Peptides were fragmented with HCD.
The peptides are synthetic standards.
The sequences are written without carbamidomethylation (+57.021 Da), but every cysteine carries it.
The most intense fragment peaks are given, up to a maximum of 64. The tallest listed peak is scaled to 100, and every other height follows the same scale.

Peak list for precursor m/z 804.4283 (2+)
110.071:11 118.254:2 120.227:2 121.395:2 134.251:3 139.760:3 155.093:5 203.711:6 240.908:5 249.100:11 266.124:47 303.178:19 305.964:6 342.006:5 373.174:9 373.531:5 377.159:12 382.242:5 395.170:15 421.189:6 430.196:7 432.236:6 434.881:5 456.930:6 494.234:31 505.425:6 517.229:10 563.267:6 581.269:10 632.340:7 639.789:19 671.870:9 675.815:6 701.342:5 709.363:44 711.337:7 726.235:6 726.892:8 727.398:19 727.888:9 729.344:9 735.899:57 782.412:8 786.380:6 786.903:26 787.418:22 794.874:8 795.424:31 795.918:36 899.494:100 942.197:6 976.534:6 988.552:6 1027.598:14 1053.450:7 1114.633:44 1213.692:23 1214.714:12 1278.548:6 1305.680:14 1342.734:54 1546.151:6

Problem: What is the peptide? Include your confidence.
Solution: HQEVSKPAVSLEQR
Posterior probability: 99%

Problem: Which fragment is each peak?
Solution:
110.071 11 Imm-H
118.254 2 none
120.227 2 none
121.395 2 none
134.251 3 none
139.760 3 none
155.093 5 none
203.711 6 none
240.908 5 none
249.100 11 b_2-NH3
266.124 47 b_2
303.178 19 y_2
305.964 6 none
342.006 5 none
373.174 9 none
373.531 5 none
377.159 12 b_3-H2O
382.242 5 none
395.170 15 b_3
421.189 6 none
430.196 7 none
432.236 6 none
434.881 5 none
456.930 6 none
494.234 31 b_4
505.425 6 none
517.229 10 none
563.267 6 none
581.269 10 b_5
632.340 7 y_5
639.789 19 none
671.870 9 y_12^2+
675.815 6 none
701.342 5 none
709.363 44 b_6
711.337 7 none
726.235 6 none
726.892 8 y_13-H2O^2+
727.398 19 none
727.888 9 none
729.344 9 none
735.899 57 y_13^2+
782.412 8 none
786.380 6 none
786.903 26 none
787.418 22 none
794.874 8 none
795.424 31 prec-H2O^2+
795.918 36 prec-NH3^2+
899.494 100 y_8
942.197 6 none
976.534 6 none
988.552 6 none
1027.598 14 y_9
1053.450 7 none
1114.633 44 y_10
1213.692 23 y_11
1214.714 12 none
1278.548 6 none
1305.680 14 b_12
1342.734 54 y_12
1546.151 6 none

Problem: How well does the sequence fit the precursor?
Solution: Referenced to the computed m/z of 804.4286, the error is -0.4 ppm.

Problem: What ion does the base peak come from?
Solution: It is y_8 at m/z 899.494: the last 8 residues (PAVSLEQR), charge 1+.